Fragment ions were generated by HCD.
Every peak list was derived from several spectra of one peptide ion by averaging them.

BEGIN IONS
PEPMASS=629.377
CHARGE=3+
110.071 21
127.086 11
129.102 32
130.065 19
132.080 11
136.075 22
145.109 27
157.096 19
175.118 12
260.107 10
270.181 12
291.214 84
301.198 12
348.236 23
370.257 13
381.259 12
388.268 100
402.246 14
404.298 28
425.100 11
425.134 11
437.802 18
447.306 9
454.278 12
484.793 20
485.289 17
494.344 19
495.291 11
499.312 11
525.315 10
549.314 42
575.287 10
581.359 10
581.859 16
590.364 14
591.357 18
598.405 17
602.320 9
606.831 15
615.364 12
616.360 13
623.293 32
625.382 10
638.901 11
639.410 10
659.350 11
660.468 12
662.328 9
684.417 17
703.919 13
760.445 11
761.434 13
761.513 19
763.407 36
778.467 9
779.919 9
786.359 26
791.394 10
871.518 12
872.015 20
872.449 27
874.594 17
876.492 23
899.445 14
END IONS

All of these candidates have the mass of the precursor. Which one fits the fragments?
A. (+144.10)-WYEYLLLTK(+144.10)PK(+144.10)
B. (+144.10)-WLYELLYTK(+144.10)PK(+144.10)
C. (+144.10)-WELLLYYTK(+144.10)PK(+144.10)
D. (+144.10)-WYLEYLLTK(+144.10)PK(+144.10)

A, peptide (+144.10)-WYEYLLLTK(+144.10)PK(+144.10). Matching the b and y ions to the spectrum gives 12 for A, 6 for B, 6 for C and 10 for D.

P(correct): 0.99
Ion assignments: 291.21 is y1, 388.27 is y2, 660.47 is y3, 761.51 is y4, 381.26 is y4 2+, 874.59 is y5, 437.80 is y5 2+, 494.34 is y6 2+, 778.47 is y10 2+, 623.29 is b3, 786.36 is b4, 899.45 is b5, 370.26 is y2-H2O, 136.08 is imm Y, 145.11 is intact tag